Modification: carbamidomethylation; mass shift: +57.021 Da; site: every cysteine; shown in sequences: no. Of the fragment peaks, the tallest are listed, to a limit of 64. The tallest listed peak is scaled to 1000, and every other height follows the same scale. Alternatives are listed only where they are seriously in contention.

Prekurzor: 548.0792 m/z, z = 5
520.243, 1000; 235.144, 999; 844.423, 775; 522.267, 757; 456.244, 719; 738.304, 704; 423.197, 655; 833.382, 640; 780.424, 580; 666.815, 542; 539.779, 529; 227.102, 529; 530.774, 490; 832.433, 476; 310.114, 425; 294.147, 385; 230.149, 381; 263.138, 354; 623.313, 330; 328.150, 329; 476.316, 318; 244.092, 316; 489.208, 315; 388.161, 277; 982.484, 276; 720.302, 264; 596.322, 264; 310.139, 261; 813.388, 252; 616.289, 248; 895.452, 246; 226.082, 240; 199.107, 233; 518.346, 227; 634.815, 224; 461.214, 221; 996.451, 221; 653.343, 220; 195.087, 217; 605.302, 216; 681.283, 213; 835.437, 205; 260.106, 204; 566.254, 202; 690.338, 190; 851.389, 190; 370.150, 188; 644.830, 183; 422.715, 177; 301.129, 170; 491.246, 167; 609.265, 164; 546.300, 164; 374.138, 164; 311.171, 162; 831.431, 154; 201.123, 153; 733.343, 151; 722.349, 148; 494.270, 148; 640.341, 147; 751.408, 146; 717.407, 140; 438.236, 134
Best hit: HGDLVTKPETLNVTSYHPGAVPEM[Oxidation]K 99%
Chemical formula: C120H190N32O39S
Matched intensity: 55%
Backbone bonds with an ion: 15 of 24
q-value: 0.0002
Organism: Methanothermobacter thermautotrophicus
Precursor neutral mass: 2735.360 Da
Order not fixed by the main ion series: H1-G2, P8-T10, S15-Y16, P18-V21, P22-E23, M24-K25
Ion assignments:
520.243, 1000 y4; 235.144, 999 ?; 844.423, 775 y8; 522.267, 757 b5; 456.244, 719 y4-64; 738.304, 704 ?; 423.197, 655 b4; 833.382, 640 ?; 780.424, 580 y8-64; 666.815, 542 y12^2; 539.779, 529 b10^2; 227.102, 529 ?; 530.774, 490 b10-18^2; 832.433, 476 ?; 310.114, 425 b3; 294.147, 385 y2; 230.149, 381 y2-64; 263.138, 354 ?; 623.313, 330 b6; 328.150, 329 PET internal; 476.316, 318 ?; 244.092, 316 ?; 489.208, 315 TSYH internal; 388.161, 277 SYH internal; 982.484, 276 ?; 720.302, 264 ?; 596.322, 264 b11^2; 310.139, 261 PET-18 internal; 813.388, 252 ?; 616.289, 248 y11^2; 895.452, 246 ?; 226.082, 240 ?; 199.107, 233 ?; 518.346, 227 ?; 634.815, 224 y12-64^2; 461.214, 221 ?; 996.451, 221 ?; 653.343, 220 b12^2; 195.087, 217 b2; 605.302, 216 b6-18; 681.283, 213 ?; 835.437, 205 ?; 260.106, 204 ?; 566.254, 202 ?; 690.338, 190 ?; 851.389, 190 ?; 370.150, 188 SYH-18 internal; 644.830, 183 b12-17^2; 422.715, 177 y8^2; 301.129, 170 ?; 491.246, 167 y9^2; 609.265, 164 ?; 546.300, 164 ?; 374.138, 164 PEM[Oxidation] internal; 311.171, 162 ?; 831.431, 154 b8-17; 201.123, 153 ?; 733.343, 151 ?; 722.349, 148 ?; 494.270, 148 a5; 640.341, 147 ?; 751.408, 146 b7; 717.407, 140 ?; 438.236, 134 ?

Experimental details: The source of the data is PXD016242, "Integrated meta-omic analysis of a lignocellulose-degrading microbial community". The sample: organism: SEM1b microbial consortium (Ruminiclostridium thermocellum, Coprothermobacter proteolyticus, Methanothermobacter thermautotrophicus and others); material: cells from culture; medium: spruce cellulose medium; time: 18 h. The proteins underwent trypsin digestion. Fragmentation was carried out by HCD, with Q Exactive as the instrument.